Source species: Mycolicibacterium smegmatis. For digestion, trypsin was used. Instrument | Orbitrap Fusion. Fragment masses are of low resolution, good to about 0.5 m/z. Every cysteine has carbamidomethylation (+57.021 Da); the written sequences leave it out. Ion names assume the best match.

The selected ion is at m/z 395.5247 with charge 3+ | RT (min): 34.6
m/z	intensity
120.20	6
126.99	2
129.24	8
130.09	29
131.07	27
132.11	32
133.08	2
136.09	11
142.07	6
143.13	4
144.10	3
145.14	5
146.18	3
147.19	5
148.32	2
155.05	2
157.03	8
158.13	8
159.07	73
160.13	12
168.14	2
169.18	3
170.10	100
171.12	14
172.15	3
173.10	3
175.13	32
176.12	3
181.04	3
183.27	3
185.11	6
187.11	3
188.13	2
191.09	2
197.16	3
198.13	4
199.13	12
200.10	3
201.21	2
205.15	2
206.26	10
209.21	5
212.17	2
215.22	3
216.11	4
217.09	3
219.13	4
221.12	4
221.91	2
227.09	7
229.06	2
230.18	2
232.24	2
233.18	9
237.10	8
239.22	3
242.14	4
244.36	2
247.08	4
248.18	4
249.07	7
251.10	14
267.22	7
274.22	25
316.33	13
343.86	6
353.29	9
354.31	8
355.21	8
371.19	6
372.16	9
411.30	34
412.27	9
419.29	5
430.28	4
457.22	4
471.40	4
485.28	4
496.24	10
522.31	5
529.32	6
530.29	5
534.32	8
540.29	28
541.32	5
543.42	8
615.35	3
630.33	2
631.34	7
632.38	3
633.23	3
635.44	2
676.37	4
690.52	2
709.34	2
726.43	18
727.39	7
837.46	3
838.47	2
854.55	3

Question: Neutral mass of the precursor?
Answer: Computed: 1183.552 Da. Method: (m/z − 1.00728) × 3.

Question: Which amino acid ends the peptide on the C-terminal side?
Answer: Arginine, i.e. R.

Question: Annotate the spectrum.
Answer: 158.13 (y1-17); 159.07 (imm(W)); 175.13 (y1); 206.26 (y3^2+); 216.11 (a2); 274.22 (y2); 411.30 (y3); 412.27 (y3 M+1); 540.29 (y4); 541.32 (y4 M+1); 726.43 (y5); 727.39 (y5 M+1); 854.55 (y6)

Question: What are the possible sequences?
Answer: WGSQWEHVR (prob. 99%)

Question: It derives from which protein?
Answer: Acyl-CoA dehydrogenase FadE36 (fadE36, I7FMQ8), residues 168 to 176.

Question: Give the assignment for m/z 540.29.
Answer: Ion: y4. m/z: 540.29. Corresponds to the last 4 residues (EHVR), charge 1+.

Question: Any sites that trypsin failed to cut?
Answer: No missed cleavages.